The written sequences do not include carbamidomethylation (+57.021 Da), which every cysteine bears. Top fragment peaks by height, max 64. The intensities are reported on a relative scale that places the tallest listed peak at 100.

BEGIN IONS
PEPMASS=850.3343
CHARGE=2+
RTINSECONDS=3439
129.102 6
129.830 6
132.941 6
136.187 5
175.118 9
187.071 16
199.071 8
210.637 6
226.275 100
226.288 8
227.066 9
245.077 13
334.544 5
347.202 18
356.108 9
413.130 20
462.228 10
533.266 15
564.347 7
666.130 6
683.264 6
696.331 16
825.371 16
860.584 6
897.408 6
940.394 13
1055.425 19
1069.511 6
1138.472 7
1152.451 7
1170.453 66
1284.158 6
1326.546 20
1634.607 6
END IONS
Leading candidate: EDEGVDDDEYADTAR
Conf.: 0.99
Mods: none | Calculated mass: 1698.6493 Da | Precursor mass error: +2.8 ppm | Matched intensity: 57% | Bonds covered: 11 of 14 | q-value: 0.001 | Organism: Chlamydomonas reinhardtii | Neutral mass: 1698.654 Da | Specificity: one end was not made by the enzyme | Residues whose order the peaks leave open: E1-D2, G4-V5, T13-A14
Peak assignments: y(1) 175.118 | y(3) 347.202 | y(4) 462.228 | y(5) 533.266 | y(6) 696.331 | y(7) 825.371 | y(8) 940.394 | y(9) 1055.425 | y(10) 1170.453 | y(12) 1326.546 | b(2) 245.077 | y(10)-H2O 1152.451 | b(2)-H2O 227.066 | b(3)-H2O 356.108 | b(4)-H2O 413.130 | internal EG 187.071

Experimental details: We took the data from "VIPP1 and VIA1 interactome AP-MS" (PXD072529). The study's record names Synechocystis sp. PCC 6803 and Chlamydomonas reinhardtii. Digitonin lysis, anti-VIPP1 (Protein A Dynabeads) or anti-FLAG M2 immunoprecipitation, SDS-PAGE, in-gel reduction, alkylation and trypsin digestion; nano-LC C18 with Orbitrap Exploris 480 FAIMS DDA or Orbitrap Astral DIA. The sample: extract: co-immunoprecipitation eluate, in-gel trypsin digest. Protein cleavage by trypsin. Precursors were fragmented using HCD.